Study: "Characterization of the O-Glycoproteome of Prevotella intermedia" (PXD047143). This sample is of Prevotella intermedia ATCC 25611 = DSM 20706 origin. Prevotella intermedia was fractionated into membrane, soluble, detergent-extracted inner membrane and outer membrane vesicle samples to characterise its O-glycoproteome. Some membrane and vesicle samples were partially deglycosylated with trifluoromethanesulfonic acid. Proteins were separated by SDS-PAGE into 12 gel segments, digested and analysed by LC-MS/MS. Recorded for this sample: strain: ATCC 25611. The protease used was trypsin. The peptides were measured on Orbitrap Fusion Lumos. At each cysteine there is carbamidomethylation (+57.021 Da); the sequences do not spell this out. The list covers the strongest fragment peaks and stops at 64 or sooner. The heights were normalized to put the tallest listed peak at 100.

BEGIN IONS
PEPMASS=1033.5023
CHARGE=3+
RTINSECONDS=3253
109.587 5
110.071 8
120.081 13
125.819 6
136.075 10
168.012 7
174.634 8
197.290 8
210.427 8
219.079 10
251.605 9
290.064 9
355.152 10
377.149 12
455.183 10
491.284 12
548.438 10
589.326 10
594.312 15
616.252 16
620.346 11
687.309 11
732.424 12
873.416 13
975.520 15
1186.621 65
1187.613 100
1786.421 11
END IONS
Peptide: AM[+15.9949]GM[+15.9949]TNLSVNGTDNLTFLPNGWLQSLSGK 60%
Measured neutral mass: 3097.485 Da
Fragment ions: 120.081 F immonium, 219.079 b2, 491.284 y5, 687.309 b7-CH4SO, 732.424 y7, 873.416 b9-CH4SO, 975.520 y9, 1186.621 y11